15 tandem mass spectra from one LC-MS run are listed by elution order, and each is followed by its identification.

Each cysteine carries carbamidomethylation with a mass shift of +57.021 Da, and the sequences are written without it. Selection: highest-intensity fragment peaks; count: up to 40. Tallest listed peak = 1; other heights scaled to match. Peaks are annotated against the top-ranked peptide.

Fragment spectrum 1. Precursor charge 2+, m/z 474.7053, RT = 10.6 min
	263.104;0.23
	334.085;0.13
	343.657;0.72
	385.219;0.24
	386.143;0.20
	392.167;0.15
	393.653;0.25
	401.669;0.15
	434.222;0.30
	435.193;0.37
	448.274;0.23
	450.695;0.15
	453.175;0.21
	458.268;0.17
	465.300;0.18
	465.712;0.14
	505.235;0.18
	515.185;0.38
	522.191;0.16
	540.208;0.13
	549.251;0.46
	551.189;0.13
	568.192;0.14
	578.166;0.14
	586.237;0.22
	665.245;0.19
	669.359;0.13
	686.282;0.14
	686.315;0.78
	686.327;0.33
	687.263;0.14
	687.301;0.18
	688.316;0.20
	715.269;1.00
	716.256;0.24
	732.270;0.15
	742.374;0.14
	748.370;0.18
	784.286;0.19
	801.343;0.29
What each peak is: 434.222 [y4], 549.251 [y5], 686.315 [y6], 343.657 [y6^2], 801.343 [y7], 263.104 [b2], 515.185 [b4], 715.269 [b6], 392.167 [y7-18^2], 784.286 [b7-18], 453.175 [int HDAE]
Best candidate: FDHDAESK
ID confidence: 99%
Also possible: nothing close
Mass error: -2.6 ppm; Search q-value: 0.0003; Residues whose order the peaks leave open: A5-E6, S7-K8

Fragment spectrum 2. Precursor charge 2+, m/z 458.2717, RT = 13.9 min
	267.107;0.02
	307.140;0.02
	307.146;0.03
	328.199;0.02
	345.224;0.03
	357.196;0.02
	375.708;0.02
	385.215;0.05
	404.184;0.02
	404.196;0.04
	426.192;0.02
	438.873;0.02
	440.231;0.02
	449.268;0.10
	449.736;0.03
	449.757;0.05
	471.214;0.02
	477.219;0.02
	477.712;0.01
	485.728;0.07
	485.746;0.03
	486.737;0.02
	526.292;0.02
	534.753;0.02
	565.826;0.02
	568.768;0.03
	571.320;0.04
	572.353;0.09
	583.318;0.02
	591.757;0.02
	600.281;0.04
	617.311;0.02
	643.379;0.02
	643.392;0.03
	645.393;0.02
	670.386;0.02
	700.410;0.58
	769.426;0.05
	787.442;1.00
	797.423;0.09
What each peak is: 345.224 [y3], 572.353 [y5], 643.392 [y6], 700.410 [y7], 787.442 [y8], 571.320 [b6], 670.386 [b7], 328.199 [y3-17], 769.426 [y8-18], 385.215 [y8-18^2], 449.268 [prec-18^2], 449.757 [prec-17^2]
Best candidate: KSGANIVAR
ID confidence: 99%
Also possible: nothing close
Mass error: -1.0 ppm; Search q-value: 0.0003; Residues whose order the peaks leave open: N5-I6, A8-R9

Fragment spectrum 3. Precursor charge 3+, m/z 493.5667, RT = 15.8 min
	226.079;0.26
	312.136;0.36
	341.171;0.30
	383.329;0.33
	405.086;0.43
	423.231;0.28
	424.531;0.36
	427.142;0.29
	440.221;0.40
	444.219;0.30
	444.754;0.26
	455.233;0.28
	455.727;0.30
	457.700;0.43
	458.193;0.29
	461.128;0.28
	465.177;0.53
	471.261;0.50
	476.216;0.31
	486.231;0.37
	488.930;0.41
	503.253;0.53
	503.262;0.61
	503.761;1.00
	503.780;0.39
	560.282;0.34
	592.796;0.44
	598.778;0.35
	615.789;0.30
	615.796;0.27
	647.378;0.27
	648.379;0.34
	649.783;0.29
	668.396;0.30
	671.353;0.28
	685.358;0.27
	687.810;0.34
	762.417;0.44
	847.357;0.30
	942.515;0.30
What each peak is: 647.378 [y5], 503.253 [y8^2], 560.282 [y9^2], 615.796 [y10-18^2]
Best candidate: ETENPM(+15.99)NHVHVR
ID confidence: 90%
Also possible: nothing close
Mass error: +3.4 ppm; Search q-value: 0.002; Residues whose order the peaks leave open: E1-E3, P5-N7, H8-R12

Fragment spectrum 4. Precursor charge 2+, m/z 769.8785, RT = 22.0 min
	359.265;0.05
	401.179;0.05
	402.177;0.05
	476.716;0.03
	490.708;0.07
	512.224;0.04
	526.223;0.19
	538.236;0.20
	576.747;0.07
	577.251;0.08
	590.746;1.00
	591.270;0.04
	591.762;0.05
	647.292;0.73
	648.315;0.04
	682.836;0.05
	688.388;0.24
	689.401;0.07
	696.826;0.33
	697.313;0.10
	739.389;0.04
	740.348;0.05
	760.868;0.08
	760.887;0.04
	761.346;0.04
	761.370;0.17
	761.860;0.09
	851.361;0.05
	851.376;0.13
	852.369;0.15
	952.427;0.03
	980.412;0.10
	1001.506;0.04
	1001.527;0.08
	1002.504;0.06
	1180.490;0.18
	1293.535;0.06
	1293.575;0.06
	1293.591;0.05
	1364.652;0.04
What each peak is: 359.265 [y3], 688.388 [y6], 1001.506 [y9], 401.179 [b3], 538.236 [b4], 851.361 [b7], 980.412 [b8], 490.708 [b8^2], 526.223 [b9^2], 1180.490 [b10], 590.746 [b10^2], 1293.575 [b11], 647.292 [b11^2], 696.826 [b12^2], 1364.652 [y12-18], 760.868 [prec-18^2], 761.370 [prec-17^2]
Best candidate: RDEHPTDEAELVK
ID confidence: 99%
Also possible: nothing close
Mass error: +3.4 ppm; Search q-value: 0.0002; Residues whose order the peaks leave open: R1-E3, P5-D7

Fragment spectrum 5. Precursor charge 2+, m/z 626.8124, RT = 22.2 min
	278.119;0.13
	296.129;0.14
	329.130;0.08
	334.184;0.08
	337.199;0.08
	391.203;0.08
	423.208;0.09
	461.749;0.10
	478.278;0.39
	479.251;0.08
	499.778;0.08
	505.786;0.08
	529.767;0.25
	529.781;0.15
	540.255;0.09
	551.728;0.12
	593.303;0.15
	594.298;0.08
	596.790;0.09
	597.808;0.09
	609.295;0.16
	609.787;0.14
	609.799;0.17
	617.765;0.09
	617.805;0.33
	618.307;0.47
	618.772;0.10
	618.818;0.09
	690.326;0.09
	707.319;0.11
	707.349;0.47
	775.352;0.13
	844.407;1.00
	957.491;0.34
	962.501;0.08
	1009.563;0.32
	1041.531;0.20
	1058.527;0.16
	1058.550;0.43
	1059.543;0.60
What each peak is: 478.278 [y4], 593.303 [y5], 707.349 [y6], 844.407 [y7], 957.491 [y8], 479.251 [y8^2], 1058.527 [y9], 529.767 [y9^2], 775.352 [b7], 690.326 [y6-17], 1041.531 [y9-17], 391.203 [b4-18], 617.805 [prec-18^2], 618.307 [prec-17^2]
Best candidate: GHTLHNDFGVR
ID confidence: 99%
Also possible: nothing close
Mass error: -0.5 ppm; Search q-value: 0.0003; Residues whose order the peaks leave open: G1-H2, F8-R11

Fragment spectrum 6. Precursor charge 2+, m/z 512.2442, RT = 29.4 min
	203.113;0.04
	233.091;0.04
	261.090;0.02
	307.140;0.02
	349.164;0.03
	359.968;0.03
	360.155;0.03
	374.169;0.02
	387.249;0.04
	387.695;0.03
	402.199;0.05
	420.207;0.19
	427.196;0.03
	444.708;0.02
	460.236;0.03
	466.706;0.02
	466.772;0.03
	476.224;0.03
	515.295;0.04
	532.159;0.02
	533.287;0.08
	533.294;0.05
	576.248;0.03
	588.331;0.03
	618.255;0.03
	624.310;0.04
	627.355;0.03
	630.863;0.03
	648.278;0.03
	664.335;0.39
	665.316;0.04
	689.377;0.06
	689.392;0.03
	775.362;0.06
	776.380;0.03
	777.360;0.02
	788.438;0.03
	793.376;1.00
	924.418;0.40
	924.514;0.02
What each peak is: 420.207 [y4], 533.294 [y5], 664.335 [y6], 793.376 [y7], 924.418 [y8], 360.155 [b3], 402.199 [y4-18], 775.362 [y7-18], 261.090 [int ME]
Best candidate: VMEMIASDK
ID confidence: 99%
Also possible: nothing close
Mass error: -3.7 ppm; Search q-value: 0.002; Residues whose order the peaks leave open: A6-K9

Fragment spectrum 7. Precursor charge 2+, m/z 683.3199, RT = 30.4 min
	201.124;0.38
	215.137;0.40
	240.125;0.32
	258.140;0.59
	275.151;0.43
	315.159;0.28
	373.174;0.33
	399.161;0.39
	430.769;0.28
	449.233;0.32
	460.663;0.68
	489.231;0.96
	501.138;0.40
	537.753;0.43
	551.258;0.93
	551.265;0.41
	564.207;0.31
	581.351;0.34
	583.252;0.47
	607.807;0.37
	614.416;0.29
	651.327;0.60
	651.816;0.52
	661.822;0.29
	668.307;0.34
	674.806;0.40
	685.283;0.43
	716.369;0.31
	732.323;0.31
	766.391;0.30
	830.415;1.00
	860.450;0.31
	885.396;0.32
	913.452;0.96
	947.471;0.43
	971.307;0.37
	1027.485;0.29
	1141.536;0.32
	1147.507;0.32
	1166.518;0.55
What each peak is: 830.415 [y7], 489.231 [y8^2], 583.252 [y10^2], 201.124 [b2], 258.140 [b3], 373.174 [y3-17], 913.452 [y8-64], 1147.507 [y10-18], 551.258 [y10-64^2], 674.806 [prec-17^2]
Best candidate: SIGMM(+15.99)GHVFDQK
ID confidence: 85%
Also possible: nothing close
Mass error: +2.6 ppm; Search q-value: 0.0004; Residues whose order the peaks leave open: S1-I2, G6-K12

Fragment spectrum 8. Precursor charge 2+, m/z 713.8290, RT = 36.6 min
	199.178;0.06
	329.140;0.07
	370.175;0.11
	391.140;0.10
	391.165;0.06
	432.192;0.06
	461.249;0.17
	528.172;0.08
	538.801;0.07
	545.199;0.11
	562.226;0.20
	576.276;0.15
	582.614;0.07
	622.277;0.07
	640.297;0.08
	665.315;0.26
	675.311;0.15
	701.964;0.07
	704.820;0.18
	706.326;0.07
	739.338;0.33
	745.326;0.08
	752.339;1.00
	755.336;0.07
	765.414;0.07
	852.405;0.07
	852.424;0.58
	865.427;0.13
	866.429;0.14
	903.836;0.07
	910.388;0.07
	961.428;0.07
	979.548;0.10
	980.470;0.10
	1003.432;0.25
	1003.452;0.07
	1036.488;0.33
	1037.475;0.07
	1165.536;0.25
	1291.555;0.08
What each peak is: 665.315 [y5], 752.339 [y6], 865.427 [y7], 1036.488 [y9], 1165.536 [y10], 640.297 [y11^2], 391.165 [b3], 562.226 [b5], 675.311 [b6], 545.199 [b5-17], 745.326 [b7-17], 704.820 [prec-18^2], 866.429 [y7 13C]
Best candidate: FNEGNISCINMK
ID confidence: 99%
Also possible: nothing close
Mass error: +3.8 ppm; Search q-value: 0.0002; Residues whose order the peaks leave open: G4-N5, C8-K12

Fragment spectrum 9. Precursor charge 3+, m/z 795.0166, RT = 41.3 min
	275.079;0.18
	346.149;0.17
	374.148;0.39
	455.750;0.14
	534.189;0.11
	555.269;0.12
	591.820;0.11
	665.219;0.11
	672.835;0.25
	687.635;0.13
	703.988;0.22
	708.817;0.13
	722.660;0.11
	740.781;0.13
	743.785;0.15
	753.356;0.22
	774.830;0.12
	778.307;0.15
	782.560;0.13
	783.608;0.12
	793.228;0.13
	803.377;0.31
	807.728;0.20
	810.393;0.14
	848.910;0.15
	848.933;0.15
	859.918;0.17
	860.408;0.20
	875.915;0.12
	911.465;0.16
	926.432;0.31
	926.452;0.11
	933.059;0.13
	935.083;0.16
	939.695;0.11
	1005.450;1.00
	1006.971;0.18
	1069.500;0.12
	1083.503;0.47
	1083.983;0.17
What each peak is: 672.835 [y12^2], 803.377 [y14^2], 859.918 [y15^2], 1005.450 [y17^2], 1083.503 [y19^2], 275.079 [b3], 374.148 [b4], 534.189 [b5], 665.219 [b6], 778.307 [b7]
Best candidate: GCGVCMITCPSSAIDQNHFTK
ID confidence: 90%
Also possible: nothing close
Mass error: +2.3 ppm; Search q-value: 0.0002; Residues whose order the peaks leave open: G1-C2, T8-C9, P10-K21

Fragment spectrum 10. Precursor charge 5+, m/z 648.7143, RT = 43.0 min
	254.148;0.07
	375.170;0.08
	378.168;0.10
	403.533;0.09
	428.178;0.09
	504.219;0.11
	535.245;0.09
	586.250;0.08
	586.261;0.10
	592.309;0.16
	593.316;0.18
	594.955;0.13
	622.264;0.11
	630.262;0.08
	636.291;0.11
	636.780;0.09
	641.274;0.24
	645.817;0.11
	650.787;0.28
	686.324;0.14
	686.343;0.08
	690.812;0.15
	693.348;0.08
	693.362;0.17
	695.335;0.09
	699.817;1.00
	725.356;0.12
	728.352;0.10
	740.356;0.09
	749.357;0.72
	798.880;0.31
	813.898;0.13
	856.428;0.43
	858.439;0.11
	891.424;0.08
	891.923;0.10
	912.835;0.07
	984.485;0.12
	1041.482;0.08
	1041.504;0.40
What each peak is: 592.309 [y5], 693.362 [y6], 856.428 [y7], 984.485 [y8], 1041.504 [y9], 699.817 [b11^2], 749.357 [b12^2], 798.880 [b13^2], 891.424 [b15^2], 641.274 [b10-18^2], 690.812 [b11-18^2], 740.356 [b12-18^2], 1041.482 [b18-18^2], 375.170 [int TCL], 891.923 [b15^2 13C]
Best candidate: RHNM(+15.99)KPEECTVVVQGFGNVGQYTCLTAK
ID confidence: 90%
Also possible: nothing close
Mass error: +0.9 ppm; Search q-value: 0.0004; Residues whose order the peaks leave open: R1-V11, Q14-G15, F16-V19, C24-K28

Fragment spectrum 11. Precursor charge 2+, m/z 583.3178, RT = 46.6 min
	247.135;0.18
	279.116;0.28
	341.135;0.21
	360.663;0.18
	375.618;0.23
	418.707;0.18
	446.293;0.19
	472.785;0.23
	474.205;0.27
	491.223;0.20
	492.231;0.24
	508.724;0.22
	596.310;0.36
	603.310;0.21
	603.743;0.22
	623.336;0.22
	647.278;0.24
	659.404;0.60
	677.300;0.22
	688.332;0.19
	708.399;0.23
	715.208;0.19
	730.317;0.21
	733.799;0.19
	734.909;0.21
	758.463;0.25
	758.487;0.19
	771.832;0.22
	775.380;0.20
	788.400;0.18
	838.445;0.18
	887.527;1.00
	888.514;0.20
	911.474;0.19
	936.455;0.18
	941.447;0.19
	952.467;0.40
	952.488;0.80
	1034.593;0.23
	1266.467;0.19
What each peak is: 659.404 [y6], 758.487 [y7], 887.527 [y8], 1034.593 [y9], 279.116 [b2]
Best candidate: MFEVGQIITK
ID confidence: 90%
Also possible: nothing close
Mass error: -0.2 ppm; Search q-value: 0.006; Residues whose order the peaks leave open: G5-K10

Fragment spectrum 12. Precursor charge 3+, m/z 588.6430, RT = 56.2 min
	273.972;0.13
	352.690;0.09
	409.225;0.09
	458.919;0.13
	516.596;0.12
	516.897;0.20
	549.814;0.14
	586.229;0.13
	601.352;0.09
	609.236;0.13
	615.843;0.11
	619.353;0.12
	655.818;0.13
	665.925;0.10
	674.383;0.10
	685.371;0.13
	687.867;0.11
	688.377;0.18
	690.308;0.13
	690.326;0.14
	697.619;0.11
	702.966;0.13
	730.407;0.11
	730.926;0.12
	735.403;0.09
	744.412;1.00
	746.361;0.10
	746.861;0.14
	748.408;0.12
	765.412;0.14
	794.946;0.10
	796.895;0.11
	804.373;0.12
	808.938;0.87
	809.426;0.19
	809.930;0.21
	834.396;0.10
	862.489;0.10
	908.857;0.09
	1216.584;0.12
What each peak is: 804.373 [y6], 619.353 [b5], 748.408 [b6], 687.867 [b11^2], 744.412 [b12^2], 808.938 [b13^2], 601.352 [b5-18], 549.814 [b9-18^2], 735.403 [b12-18^2]
Best candidate: FRTLTELVREELEE
ID confidence: 90%
Also possible: nothing close
Mass error: -1.7 ppm; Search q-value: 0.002; Residues whose order the peaks leave open: F1-T5, L7-V8, R9-E11

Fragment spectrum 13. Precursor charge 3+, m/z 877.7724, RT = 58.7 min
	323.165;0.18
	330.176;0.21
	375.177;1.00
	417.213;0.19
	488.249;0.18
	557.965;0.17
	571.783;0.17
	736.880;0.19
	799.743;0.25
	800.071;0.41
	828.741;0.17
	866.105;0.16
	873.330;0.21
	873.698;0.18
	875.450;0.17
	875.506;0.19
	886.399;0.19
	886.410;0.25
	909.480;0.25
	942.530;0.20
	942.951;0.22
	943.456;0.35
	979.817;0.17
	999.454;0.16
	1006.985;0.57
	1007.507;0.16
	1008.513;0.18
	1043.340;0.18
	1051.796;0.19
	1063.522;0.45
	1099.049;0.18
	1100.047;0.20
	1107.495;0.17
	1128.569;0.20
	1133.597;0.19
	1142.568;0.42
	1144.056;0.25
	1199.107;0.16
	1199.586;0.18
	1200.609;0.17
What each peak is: 886.410 [y15^2], 942.951 [y16^2], 1006.985 [y17^2], 1063.522 [y18^2], 1099.049 [y19^2], 1142.568 [y20^2], 1199.107 [y21^2], 799.743 [y21^3], 1200.609 [y10-18], 330.176 [b3-18], 417.213 [b4-18], 488.249 [b5-18], 800.071 [y21^3 13C], 943.456 [y16^2 13C]
Best candidate: FSLSALQITDSSYVSHSEDLLYR
ID confidence: 90%
Also possible: nothing close
Mass error: +3.4 ppm; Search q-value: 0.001; Residues whose order the peaks leave open: F1-S2, T9-R23

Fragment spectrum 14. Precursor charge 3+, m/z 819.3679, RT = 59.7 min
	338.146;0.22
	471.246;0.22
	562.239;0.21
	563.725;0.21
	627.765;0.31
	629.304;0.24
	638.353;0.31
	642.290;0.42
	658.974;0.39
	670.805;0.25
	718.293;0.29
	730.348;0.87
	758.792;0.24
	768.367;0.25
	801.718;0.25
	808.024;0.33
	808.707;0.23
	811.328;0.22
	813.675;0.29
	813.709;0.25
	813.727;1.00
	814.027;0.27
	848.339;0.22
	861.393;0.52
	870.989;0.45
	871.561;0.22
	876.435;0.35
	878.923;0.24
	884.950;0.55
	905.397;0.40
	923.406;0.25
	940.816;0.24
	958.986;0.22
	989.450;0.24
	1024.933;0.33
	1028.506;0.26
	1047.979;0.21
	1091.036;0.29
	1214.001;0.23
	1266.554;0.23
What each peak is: 629.304 [y5], 730.348 [y6], 861.393 [y7], 989.450 [y8], 338.146 [b3], 923.406 [b8], 905.397 [b8-18]
Best candidate: HAEFFSFGTNDLTQMTYGFSR
ID confidence: 90%
Also possible: nothing close
Mass error: -3.4 ppm; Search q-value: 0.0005; Residues whose order the peaks leave open: H1-E3, F4-G8, T9-T13, Y17-R21

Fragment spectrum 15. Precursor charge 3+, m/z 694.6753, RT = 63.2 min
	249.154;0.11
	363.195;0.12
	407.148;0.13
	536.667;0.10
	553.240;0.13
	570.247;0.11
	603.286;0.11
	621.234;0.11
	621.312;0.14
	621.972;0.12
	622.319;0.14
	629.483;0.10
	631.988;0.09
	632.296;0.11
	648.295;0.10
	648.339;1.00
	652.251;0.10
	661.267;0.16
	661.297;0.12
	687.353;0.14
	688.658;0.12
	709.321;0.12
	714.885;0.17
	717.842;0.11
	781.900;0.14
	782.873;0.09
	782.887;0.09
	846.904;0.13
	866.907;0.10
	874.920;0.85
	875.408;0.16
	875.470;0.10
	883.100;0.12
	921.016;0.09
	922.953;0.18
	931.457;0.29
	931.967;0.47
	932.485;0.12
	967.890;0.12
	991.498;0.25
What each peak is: 648.339 [y5], 875.470 [y7], 781.900 [y13^2], 874.920 [y15^2], 931.457 [y16^2], 621.312 [y16^3], 661.297 [b12^2], 717.842 [b13^2], 922.953 [y16-17^2], 709.321 [b13-17^2], 688.658 [prec-18^3], 931.967 [y16^2 13C]
Best candidate: GYLGEGRDMIDNIMEQLK
ID confidence: 90%
Also possible: nothing close
Mass error: +5.7 ppm; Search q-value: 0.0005; Residues whose order the peaks leave open: G1-Y2, G4-E5, G6-D11, M14-K18

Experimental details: Source species: Candidatus Lokiarchaeum ossiferum. Conditions of this sample: material: formaldehyde-crosslinked cell lysate; treatment: IgG beads (control); extract: immunoprecipitation, on-bead digest. Proteolysis: trypsin. Measurements were performed with timsTOF HT as the instrument.